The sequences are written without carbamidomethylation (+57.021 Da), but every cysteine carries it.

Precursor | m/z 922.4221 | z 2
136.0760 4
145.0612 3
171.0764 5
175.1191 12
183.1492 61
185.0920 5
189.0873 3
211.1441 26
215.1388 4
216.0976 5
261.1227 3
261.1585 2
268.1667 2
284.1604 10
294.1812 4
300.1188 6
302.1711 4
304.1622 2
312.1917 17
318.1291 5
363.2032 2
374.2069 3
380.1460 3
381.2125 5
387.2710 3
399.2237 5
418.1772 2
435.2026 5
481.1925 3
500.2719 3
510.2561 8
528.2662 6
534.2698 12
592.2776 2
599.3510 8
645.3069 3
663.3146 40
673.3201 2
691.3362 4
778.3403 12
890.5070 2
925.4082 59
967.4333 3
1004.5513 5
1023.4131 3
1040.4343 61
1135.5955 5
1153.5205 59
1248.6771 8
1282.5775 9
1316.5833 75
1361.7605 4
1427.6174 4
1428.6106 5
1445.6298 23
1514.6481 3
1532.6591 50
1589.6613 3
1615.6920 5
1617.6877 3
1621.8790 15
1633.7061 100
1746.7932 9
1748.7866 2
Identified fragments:
  1633.71 y13
  1316.58 y10
  1040.43 y8
  183.15 a2
  925.41 y7
  1153.52 y9
  1532.66 y12
  663.31 y5
  211.14 b2
  1445.63 y11
  312.19 b3
  175.12 y1
  534.27 y4
  778.34 y6
  284.16 int(ITS-H2O)
  1746.79 y14
  510.26 b5-H2O
  528.27 b5
  300.12 int(TSE-H2O)
  435.20 y3
  1615.69 y13-H2O
  381.21 b4-H2O
  171.08 int(TS-H2O)
  1428.61 y11-NH3
  318.13 int(TSE)
  399.22 b4
  215.14 int(IT)
  294.18 b3-H2O
  691.34 b6
  1427.62 y11-H2O
  136.08 imm Y
  302.17 int(ITS)
  481.19 int(TSEY)
  500.27 a5
  1023.41 y8-NH3
  645.31 y5-H2O
  380.15 int(SEY)
  189.09 int(TS)
  1514.65 y12-H2O
  418.18 y3-NH3
  304.16 y2
  673.32 b6-H2O
Sequences that fit:
  PITSEYLDFDEVMER (prob. 99%)
Modified residues: none
Formula: C81H122N18O29S
Calculated monoisotopic mass: 1842.8346 Da
Bond coverage: 14 of 14
Observed mass: 1842.830 Da
Order not shown by the fragments: none

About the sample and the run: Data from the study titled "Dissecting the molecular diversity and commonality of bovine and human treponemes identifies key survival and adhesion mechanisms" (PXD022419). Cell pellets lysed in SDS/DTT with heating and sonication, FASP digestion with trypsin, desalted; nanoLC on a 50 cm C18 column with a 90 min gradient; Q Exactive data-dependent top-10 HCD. The sample: organism: Treponema phagedenis; material: cell pellet. Proteins were cut into peptides with trypsin. The instrument in this experiment was Q Exactive.